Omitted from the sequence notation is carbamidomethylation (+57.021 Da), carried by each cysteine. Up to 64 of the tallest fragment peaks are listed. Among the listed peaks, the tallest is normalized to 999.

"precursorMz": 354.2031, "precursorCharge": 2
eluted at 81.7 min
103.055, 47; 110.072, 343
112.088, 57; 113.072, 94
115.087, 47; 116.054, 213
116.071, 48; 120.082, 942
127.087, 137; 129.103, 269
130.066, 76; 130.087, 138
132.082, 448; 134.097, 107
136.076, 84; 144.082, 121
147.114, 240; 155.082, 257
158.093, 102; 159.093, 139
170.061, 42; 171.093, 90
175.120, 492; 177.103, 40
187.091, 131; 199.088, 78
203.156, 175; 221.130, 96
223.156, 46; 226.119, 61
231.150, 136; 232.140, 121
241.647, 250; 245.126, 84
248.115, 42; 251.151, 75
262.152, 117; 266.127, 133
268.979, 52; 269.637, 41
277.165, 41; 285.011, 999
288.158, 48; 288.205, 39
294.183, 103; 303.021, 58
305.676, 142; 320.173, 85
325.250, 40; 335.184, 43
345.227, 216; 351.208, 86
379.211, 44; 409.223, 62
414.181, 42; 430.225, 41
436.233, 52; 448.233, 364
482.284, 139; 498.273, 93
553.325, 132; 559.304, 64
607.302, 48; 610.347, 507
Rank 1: PGAHLGR (almost certain, 99%)
Formula: C30H50N12O8
Theoretical neutral mass: 706.3875 Da
Precursor error: +5.9 ppm
Backbone bonds with an ion: 6 of 6
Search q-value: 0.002
Protein: Large ribosomal subunit protein uL4 (RPL4B, A0A1D8PFV1)
Observed mass: 706.392 Da
Order taken from the database: none
What each peak is:
610.347 y(6)
175.120 y(1)
110.072 imm H
155.082 b(2)
241.647 y(4)++
345.227 y(3)
305.676 y(6)++
482.284 y(4)
127.087 a(2)
266.127 internal GAH
553.325 y(5)
232.140 y(2)
158.093 y(1)-NH3
226.119 b(3)
112.088 imm R-NH3
379.211 internal GAHL
277.165 y(5)++

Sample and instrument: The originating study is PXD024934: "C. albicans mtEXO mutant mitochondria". The sample was taken from Candida albicans. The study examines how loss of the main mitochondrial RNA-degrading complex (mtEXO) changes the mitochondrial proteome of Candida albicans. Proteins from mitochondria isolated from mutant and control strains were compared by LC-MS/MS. Conditions of this sample: material: isolated mitochondria; extract: FASP trypsin digest. The enzyme used for digestion was trypsin. Acquisition details: instrument LTQ Orbitrap Elite, fragmentation HCD.